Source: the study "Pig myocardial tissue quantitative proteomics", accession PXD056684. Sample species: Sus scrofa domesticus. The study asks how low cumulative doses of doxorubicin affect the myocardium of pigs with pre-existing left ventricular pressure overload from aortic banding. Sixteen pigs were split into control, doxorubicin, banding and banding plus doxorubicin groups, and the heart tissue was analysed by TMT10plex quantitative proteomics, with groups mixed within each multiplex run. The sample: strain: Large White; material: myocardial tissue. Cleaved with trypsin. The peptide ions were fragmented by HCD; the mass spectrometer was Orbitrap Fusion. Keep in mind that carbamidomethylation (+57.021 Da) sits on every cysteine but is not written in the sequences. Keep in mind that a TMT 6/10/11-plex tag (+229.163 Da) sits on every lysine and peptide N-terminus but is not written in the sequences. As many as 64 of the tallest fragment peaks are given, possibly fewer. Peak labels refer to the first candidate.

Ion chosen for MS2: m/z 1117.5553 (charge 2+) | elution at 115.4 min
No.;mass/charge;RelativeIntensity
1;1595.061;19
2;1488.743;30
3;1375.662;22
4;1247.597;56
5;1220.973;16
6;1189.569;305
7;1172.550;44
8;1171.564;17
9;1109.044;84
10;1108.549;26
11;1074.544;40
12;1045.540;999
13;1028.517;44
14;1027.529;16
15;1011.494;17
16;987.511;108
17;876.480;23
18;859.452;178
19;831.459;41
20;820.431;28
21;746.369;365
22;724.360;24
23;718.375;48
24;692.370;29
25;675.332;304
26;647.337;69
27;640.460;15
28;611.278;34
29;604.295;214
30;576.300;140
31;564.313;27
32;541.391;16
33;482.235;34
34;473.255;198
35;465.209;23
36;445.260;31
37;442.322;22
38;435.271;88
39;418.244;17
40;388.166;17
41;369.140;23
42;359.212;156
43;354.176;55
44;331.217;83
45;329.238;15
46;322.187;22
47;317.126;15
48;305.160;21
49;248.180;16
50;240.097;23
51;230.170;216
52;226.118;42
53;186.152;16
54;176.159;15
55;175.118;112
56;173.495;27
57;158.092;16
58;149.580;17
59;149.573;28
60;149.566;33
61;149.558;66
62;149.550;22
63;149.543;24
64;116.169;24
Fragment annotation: y1-NH3 at 158.092; y1 at 175.118; internal PQ at 226.118; tag ion at 230.170; y2-NH3 at 305.160; internal NMA at 317.126; y2 at 322.187; a1 at 331.217; internal PQQ at 354.176; b1 at 359.212; internal NMAA at 388.166; y3-NH3 at 418.244; y3 at 435.271; a2 at 445.260; b2 at 473.255; internal PQQQ at 482.235; y4 at 564.313; a3 at 576.300; b3 at 604.295; internal PQQQE at 611.278; a4 at 647.337; b4 at 675.332; y5 at 692.370; a5 at 718.375; internal PQQQEL at 724.360; b5 at 746.369; y6 at 820.431; a6 at 831.459; b6 at 859.452; b7 at 987.511; y8-H2O at 1027.529; y8-NH3 at 1028.517; y8 at 1045.540; b8 at 1074.544; precursor-H2O(2+) at 1108.549; precursor-NH3(2+) at 1109.044; b9-H2O at 1171.564; b9-NH3 at 1172.550; b9 at 1189.569; y10 at 1247.597; y11 at 1375.662; y12 at 1488.743
First choice: ENMAALQSDPQQQELFR
Confidence: secure, 99%
Modified residues: only the fixed ones
Formula: C92[13C]4H153N26[15N]O32S
Calculated monoisotopic mass: 2233.1000 Da
Precursor error: -1.8 ppm
Cleavages seen: 15 of 16
Protein: Very long-chain specific acyl-CoA dehydrogenase, mitochondrial (ACADVL, A0A0B8RTA8)
Position in protein: 613-629
Protein's organism: Sus scrofa
Residues whose order the peaks leave open: P10-Q11